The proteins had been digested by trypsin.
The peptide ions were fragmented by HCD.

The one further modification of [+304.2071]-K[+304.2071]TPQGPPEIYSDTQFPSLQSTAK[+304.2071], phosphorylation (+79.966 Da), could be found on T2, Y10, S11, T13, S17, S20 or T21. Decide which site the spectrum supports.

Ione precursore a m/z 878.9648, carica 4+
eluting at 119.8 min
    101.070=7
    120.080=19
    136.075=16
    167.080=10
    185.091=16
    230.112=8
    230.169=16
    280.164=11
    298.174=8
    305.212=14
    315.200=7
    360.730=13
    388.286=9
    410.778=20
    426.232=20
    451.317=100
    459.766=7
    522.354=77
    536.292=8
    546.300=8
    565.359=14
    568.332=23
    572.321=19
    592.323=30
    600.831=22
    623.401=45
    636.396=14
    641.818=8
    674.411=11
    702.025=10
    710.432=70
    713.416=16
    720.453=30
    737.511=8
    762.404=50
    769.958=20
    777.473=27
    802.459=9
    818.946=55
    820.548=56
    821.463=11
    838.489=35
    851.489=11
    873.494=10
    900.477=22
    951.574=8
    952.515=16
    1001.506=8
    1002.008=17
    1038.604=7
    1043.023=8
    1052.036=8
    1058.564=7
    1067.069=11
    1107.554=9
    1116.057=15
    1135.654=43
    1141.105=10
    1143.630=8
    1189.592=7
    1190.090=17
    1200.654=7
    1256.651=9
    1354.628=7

Result: site T2, [+304.2071]-K[+304.2071]T[+79.9663]PQGPPEIYSDTQFPSLQSTAK[+304.2071]. T2, not Y10, is consistent with b5++ at 600.831, b8++ at 762.404 and b9++ at 818.946. Agreement with b8++ at 762.404, b9++ at 818.946 and b10++ at 900.477 is found for T2 but not for S11. The assignment to T2 agrees with b8++ at 762.404, b9++ at 818.946 and b10++ at 900.477, while the assignment to T13 does not.

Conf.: 99%
Marked peaks: immonium Q 101.070 | immonium F 120.080 | immonium Y 136.075 | internal PS-H2O 167.080 | internal PS 185.091 | internal TQ 230.112 | internal PSL-H2O 280.164 | internal PSL 298.174 | cleaved tag 305.212 | b2-H3PO4++ 410.778 | internal PSLQ 426.232 | y1 451.317 | b2++ 459.766 | y2 522.354 | y8++ 568.332 | b4++ 572.321 | b5-NH3++ 592.323 | b5++ 600.831 | y3 623.401 | y4 710.432 | b8-H3PO4++ 713.416 | b1 737.511 | b8++ 762.404 | b9-H3PO4++ 769.958 | b9++ 818.946 | b2-H3PO4 820.548 | y5-NH3 821.463 | y5 838.489 | b10-H3PO4++ 851.489 | b10++ 900.477 | y6 951.574 | b12-H3PO4++ 952.515 | b12++ 1001.506 | b12++ M+1 1002.008 | y7 1038.604 | b13-H2O++ 1043.023 | b13++ 1052.036 | b14-H3PO4++ 1067.069 | b14-NH3++ 1107.554 | b14++ 1116.057 | y8 1135.654 | b4 1143.630 | b15++ 1189.592 | b15++ M+1 1190.090 | b5 1200.654